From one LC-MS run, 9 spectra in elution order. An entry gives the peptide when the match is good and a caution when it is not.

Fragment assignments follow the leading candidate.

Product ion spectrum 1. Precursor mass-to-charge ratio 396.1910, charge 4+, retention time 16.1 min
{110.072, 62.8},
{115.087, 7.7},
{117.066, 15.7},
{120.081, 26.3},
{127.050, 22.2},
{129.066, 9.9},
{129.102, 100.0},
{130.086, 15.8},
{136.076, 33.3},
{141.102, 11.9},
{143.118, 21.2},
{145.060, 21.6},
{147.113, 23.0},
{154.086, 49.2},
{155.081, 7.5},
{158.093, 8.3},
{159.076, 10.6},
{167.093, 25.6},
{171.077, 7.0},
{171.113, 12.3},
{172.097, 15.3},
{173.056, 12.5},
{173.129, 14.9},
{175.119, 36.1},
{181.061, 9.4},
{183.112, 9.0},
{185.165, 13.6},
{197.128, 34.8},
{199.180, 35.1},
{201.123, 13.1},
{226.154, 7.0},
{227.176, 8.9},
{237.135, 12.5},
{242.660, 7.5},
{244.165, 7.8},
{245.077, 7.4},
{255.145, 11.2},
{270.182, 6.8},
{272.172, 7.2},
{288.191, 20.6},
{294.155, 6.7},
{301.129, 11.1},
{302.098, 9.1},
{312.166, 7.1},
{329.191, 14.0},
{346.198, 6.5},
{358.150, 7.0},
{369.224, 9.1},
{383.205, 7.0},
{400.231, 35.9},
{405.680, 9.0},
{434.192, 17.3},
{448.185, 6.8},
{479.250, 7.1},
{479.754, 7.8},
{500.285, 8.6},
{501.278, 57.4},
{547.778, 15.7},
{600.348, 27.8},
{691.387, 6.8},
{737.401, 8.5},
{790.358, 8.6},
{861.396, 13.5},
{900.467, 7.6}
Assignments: 175.119 = y1 +R, 272.172 = y2 +P, 329.191 = y3 +G, 400.231 = y4 +A, 501.278 = y5 +T, 600.348 = y6 +V, 737.401 = y7 +H, 900.467 = y8 +Y, 547.778 = y9^2 +H(cam), 145.060 = b2 +SG, 158.093 = y1-NH3, 255.145 = y2-NH3, 312.166 = y3-NH3, 383.205 = y4-NH3, 127.050 = b2-H2O, 117.066 = a2, 302.098 = int. GDE, 110.072 = Imm-H, 136.076 = Imm-Y
Peptide call: SGDEVH(cam)YHVTAGPR (prob. 0.45); alternatively SGDEVHYH(cam)VTAGPR (prob. 0.20); alternatively another sequence or form (prob. 0.35)
Neutral mass: 1580.735 Da

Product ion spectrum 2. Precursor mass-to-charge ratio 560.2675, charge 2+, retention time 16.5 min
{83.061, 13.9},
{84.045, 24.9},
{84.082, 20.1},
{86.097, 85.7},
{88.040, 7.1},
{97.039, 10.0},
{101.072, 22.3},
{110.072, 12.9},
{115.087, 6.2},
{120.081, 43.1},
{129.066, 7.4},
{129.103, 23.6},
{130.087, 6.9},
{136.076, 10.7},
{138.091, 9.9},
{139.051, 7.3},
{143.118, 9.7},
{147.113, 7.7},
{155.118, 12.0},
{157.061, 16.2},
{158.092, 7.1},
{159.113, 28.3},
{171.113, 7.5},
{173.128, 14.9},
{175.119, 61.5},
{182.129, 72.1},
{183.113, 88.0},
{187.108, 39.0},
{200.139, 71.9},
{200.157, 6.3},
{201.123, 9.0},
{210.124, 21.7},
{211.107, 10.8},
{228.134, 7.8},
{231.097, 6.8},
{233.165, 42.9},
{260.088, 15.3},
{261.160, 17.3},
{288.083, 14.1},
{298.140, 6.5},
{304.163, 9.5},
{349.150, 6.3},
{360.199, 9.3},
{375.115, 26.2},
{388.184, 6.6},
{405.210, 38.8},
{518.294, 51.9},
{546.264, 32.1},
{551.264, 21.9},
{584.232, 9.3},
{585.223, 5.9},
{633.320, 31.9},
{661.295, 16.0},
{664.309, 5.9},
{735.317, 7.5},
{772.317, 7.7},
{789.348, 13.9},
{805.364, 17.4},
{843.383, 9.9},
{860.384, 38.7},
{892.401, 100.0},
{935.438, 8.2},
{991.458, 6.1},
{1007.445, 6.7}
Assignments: 175.119 = y1 +R, 304.163 = y2 +E, 405.210 = y3 +T, 518.294 = y4 +L, 633.320 = y5 +D, 805.364 = y6 +D(cam), 892.401 = y7 +S, 228.134 = b2 +QV, 158.092 = y1-NH3, 388.184 = y3-NH3, 210.124 = b2-H2O, 211.107 = b2-NH3, 298.140 = b3-NH3, 584.232 = b5-H2O, 101.072 = a1, 200.139 = a2, 551.264 = p-H2O^2, 159.113 = int. VS-CO, 187.108 = int. VS, 231.097 = int. TE, 260.088 = int. SD(cam), 288.083 = int. D(cam)D, 375.115 = int. SD(cam)D, 84.045 = Imm-E-H2O, 86.097 = Imm-L/I, 88.040 = Imm-D
Peptide call: QVSD(cam)DLTER (prob. 0.75); alternatively another sequence or form (prob. 0.25)
Neutral mass: 1118.520 Da

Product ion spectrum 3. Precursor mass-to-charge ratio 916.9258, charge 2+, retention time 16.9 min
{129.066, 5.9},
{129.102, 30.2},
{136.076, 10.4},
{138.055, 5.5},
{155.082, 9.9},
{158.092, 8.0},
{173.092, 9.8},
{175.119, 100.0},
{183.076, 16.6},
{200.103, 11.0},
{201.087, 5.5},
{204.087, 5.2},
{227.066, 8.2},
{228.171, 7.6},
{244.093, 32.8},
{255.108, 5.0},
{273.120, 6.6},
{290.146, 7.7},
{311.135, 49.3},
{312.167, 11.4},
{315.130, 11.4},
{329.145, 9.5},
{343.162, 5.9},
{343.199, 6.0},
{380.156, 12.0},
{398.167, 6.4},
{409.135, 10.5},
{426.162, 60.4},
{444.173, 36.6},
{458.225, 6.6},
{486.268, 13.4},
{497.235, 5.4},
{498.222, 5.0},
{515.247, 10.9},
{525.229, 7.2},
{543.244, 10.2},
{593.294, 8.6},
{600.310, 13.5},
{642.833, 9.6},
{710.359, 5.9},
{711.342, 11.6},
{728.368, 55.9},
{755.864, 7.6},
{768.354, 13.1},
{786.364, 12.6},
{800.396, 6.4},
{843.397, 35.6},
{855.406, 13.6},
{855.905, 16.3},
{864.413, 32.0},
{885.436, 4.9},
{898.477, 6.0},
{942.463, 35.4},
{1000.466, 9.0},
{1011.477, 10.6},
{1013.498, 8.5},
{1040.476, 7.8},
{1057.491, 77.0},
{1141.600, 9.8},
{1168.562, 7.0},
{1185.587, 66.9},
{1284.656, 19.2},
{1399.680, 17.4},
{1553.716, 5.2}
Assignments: 175.119 = y1 +R, 290.146 = y2 +D, 201.087 = b2 +EA, 329.145 = b3 +Q, 444.173 = b4 +D, 543.244 = b5 +V, 786.364 = b7 +KD, 885.436 = b8 +V, 1057.491 = b9 +D(cam), 158.092 = y1-NH3, 273.120 = y2-NH3, 515.247 = y8-H2O^2, 843.397 = y14-H2O^2, 183.076 = b2-H2O, 311.135 = b3-H2O, 426.162 = b4-H2O, 525.229 = b5-H2O, 768.354 = b7-H2O, 173.092 = a2, 200.103 = int. AQ, 228.171 = int. VK, 244.093 = int. QD, 315.130 = int. AQD, 343.162 = int. QDV, 343.199 = int. DVK, 458.225 = int. DVKD
Peptide call: EAQDVKDVD(cam)QNLMDR (prob. 0.55); alternatively EAQDVKDVDQNLM(cam)DR (prob. 0.10); alternatively another sequence or form (prob. 0.35)
Neutral mass: 1831.837 Da

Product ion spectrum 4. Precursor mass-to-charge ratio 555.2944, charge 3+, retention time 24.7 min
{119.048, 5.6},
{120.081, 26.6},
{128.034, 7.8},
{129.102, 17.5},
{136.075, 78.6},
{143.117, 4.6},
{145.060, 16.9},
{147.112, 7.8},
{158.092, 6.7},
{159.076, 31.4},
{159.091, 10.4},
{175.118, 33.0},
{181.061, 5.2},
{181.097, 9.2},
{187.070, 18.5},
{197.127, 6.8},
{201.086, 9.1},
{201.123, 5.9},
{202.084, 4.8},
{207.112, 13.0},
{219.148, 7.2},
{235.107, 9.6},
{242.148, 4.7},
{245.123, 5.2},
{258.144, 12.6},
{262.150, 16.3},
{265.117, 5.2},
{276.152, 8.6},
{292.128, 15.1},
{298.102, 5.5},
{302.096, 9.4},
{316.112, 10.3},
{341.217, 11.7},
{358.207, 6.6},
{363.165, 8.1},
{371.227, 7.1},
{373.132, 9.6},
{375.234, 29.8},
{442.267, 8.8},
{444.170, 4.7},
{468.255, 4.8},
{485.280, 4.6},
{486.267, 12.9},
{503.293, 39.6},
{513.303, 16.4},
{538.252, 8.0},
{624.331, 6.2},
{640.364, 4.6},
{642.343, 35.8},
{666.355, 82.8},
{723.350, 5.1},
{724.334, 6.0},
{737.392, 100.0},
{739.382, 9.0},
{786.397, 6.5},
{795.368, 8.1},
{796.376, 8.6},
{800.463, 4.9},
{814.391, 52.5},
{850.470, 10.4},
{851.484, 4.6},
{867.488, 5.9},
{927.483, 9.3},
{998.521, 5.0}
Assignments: 175.118 = y1 +R, 262.150 = y2 +S, 375.234 = y3 +L, 503.293 = y4 +Q, 666.355 = y5 +Y, 737.392 = y6 +A, 850.470 = y7 +I, 371.227 = b3 +KLE, 442.267 = b4 +A, 513.303 = b5 +A, 642.343 = b6 +E, 814.391 = b7 +D(cam), 927.483 = b8 +I, 998.521 = b9 +A, 158.092 = y1-NH3, 245.123 = y2-NH3, 358.207 = y3-NH3, 485.280 = y4-H2O, 486.267 = y4-NH3, 624.331 = b6-H2O, 796.376 = b7-H2O, 786.397 = a7, 201.086 = int. EA, 201.123 = int. LS, 207.112 = int. AY-CO, 235.107 = int. AY, 242.148 = int. QL, 292.128 = int. YQ, 302.096 = int. ED(cam), 363.165 = int. AYQ, 373.132 = int. AED(cam), 444.170 = int. AAED(cam), 136.075 = Imm-Y
Peptide call: KLEAAED(cam)IAYQLSR (prob. 0.90)
Molecular formula: C72H118N20O25
Bonds covered: 11 of 13
Taxon: Homo sapiens
Neutral mass: 1662.861 Da
Stretches of unproven order: K1-E3

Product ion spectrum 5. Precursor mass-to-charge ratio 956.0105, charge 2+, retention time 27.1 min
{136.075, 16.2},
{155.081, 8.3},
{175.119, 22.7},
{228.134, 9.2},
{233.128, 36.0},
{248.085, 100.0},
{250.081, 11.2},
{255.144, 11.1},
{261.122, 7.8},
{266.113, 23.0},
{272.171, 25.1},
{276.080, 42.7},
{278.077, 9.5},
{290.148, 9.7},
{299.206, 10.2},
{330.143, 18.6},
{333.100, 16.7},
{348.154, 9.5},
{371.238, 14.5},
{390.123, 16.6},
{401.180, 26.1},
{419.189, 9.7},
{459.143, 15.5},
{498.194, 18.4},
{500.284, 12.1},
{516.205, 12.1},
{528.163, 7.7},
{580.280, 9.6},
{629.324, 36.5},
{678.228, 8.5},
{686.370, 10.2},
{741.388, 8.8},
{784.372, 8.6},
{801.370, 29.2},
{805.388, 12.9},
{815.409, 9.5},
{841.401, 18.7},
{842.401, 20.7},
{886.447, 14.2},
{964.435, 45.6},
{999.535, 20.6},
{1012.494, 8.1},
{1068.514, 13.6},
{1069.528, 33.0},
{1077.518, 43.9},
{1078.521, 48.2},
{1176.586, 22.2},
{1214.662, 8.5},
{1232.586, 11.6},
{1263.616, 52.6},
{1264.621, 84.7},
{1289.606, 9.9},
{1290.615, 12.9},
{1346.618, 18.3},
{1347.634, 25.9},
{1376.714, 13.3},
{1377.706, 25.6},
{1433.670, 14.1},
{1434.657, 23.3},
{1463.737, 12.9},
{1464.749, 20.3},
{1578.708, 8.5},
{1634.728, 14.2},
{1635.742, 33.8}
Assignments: 175.119 = y1 +R, 686.370 = y5, 815.409 = y6 +E, 886.447 = y7 +A, 999.535 = y8 +L, 228.134 = b3 +IGG
Peptide call: IGGVQQDTILAEGLH(cam)FR (prob. 0.35); alternatively another sequence or form (prob. 0.65)
Neutral mass: 1910.006 Da

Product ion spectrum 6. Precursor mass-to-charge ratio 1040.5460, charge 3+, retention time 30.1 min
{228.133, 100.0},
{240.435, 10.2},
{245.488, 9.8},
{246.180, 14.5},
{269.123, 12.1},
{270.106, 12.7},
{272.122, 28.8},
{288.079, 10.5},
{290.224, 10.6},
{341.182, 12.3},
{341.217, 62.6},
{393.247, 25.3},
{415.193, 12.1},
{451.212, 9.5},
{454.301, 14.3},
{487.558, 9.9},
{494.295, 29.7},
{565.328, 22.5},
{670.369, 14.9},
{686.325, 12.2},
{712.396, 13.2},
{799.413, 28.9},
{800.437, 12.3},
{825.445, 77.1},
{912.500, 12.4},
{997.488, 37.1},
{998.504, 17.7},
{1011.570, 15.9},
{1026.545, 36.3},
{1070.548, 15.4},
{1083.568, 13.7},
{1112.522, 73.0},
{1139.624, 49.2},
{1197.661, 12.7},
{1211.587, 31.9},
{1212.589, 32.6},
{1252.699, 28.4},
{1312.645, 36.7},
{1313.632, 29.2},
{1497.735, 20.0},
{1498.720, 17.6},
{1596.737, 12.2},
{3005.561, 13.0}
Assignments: 246.180 = y2 +VK, 393.247 = y3 +F, 494.295 = y4 +T, 565.328 = y5 +A, 825.445 = y7 +PY, 997.488 = y8 +D(cam), 1112.522 = y9 +D, 1211.587 = y10 +V, 1312.645 = y11 +T, 3005.561 = y27, 228.133 = b2 +NI, 341.217 = b3 +I, 454.301 = b4 +L, 1026.545 = b9, 1139.624 = b10 +I, 1252.699 = b11 +L, 270.106 = int. D(cam)P, 272.122 = int. VGD, 288.079 = int. DD(cam), 1212.589 = y10+i
Peptide call: NIILEEGKEILVGDVGQTVDD(cam)PYATFVK (prob. 0.70); alternatively another sequence or form (prob. 0.30)
Neutral mass: 3118.616 Da

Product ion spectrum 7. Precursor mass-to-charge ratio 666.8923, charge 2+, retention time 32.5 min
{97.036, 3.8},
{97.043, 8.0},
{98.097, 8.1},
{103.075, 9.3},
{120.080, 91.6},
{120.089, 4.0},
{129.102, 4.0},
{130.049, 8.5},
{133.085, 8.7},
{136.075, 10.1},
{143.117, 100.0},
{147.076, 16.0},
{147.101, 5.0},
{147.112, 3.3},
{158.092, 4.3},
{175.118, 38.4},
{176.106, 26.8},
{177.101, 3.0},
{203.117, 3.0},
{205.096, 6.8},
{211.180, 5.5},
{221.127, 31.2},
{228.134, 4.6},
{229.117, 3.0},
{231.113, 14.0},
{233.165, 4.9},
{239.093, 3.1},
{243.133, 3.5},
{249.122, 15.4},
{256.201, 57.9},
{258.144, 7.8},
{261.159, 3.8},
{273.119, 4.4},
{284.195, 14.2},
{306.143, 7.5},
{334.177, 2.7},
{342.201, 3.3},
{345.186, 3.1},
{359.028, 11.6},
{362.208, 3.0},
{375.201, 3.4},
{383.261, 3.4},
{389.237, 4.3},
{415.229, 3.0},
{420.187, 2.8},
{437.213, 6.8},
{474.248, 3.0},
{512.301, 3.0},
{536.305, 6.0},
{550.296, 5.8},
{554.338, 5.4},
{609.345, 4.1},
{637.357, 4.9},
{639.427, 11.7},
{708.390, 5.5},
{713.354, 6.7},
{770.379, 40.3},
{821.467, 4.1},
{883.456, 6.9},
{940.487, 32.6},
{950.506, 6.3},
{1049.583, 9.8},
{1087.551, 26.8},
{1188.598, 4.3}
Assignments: 147.112 = y1 +K, 389.237 = y3 +LE, 536.305 = y4 +F, 637.357 = y5 +T, 708.390 = y6 +A, 821.467 = y7 +L, 950.506 = y8 +E, 1049.583 = y9 +V, 284.195 = b2 +(cam)-IL, 383.261 = b3 +V, 512.301 = b4 +E, 129.102 = y1-H2O, 258.144 = y2-H2O, 143.117 = a1, 256.201 = a2, 221.127 = int. TF-CO, 229.117 = int. VE, 231.113 = int. TF-H2O, 233.165 = int. FL-CO, 243.133 = int. EL, 249.122 = int. TF, 261.159 = int. FL, 342.201 = int. LVE, 362.208 = int. TFL, 120.080 = Imm-F
Peptide call: (cam)-ILVELATFLEK (prob. 0.70); alternatively another sequence or form (prob. 0.30)
Neutral mass: 1331.770 Da

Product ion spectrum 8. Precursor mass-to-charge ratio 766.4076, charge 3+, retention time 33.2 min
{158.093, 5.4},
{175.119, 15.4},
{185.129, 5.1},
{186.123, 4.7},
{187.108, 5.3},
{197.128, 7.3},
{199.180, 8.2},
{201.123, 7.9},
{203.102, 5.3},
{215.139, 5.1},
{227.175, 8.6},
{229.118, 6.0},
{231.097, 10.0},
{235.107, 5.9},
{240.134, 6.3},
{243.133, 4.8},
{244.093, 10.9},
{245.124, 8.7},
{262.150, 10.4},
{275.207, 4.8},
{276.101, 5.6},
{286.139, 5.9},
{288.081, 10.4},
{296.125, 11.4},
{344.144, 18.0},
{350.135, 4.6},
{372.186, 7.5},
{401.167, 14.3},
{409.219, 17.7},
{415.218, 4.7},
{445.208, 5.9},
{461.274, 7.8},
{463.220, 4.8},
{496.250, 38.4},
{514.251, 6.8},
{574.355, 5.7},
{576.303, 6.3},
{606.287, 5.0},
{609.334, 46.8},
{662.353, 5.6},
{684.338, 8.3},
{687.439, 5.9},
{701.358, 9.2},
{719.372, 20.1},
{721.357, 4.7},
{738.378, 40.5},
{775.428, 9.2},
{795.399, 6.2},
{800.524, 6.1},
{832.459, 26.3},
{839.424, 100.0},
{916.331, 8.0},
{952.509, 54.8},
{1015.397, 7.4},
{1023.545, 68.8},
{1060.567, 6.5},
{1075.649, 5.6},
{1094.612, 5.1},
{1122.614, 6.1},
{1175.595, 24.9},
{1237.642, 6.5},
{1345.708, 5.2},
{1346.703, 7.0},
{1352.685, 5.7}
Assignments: 175.119 = y1 +R, 262.150 = y2 +S, 409.219 = y3 +F, 496.250 = y4 +S, 609.334 = y5 +L, 738.378 = y6 +E, 839.424 = y7 +T, 952.509 = y8 +I, 1023.545 = y9 +A, 1122.614 = y10 +V, 1237.642 = y11 +D, 372.186 = b3 +(cam)-AKD, 606.287 = b5 +FS, 719.372 = b6 +L, 832.459 = b7 +I, 1060.567 = b9 +LD, 1175.595 = b10 +D, 1345.708 = b12 +VA, 158.093 = y1-NH3, 245.124 = y2-NH3, 721.357 = y6-NH3, 240.134 = b2-NH3, 701.358 = b6-H2O, 185.129 = int. AI, 197.128 = int. IT-H2O, 199.180 = int. LI-CO, 201.123 = int. SL, 203.102 = int. TE-CO, 215.139 = int. IT, 227.175 = int. LI, 229.118 = int. LD, 231.097 = int. TE, 235.107 = int. FS, 243.133 = int. EL, 286.139 = int. DVA, 344.144 = int. LDD, 350.135 = int. DFS, 401.167 = int. DDVA, 415.218 = int. AITE, 461.274 = int. FSLI, 463.220 = int. DFSL, 1346.703 = b12+i
Peptide call: (cam)-AKDFSLILDDVAITELSFSR (prob. 0.50); alternatively AK(cam)DFSLILDDVAITELSFSR (prob. 0.15); alternatively AKD(cam)FSLILDDVAITELSFSR (prob. 0.05); alternatively another sequence or form (prob. 0.30)
Neutral mass: 2296.201 Da

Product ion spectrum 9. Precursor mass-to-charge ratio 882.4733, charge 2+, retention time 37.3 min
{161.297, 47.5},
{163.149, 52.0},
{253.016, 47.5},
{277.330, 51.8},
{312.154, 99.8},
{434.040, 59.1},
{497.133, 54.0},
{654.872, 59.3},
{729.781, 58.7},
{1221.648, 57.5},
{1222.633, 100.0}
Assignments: nothing assigned
Peptide call: no confident match
Neutral mass: 1762.932 Da

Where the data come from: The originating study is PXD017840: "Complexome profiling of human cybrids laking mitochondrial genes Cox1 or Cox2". The sample material stems from Homo sapiens. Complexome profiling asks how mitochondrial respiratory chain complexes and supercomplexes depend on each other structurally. Sample conditions: run type: fraction series; strain: 143B osteosarcoma-derived cybrid; genotype: lacking mitochondrial MT-CO2 (Cox2); extract: blue-native gel slice, in-gel tryptic digest; fraction: 37. Proteins were subjected to digestion with trypsin. The spectra come from Q Exactive, and fragmentation was by HCD.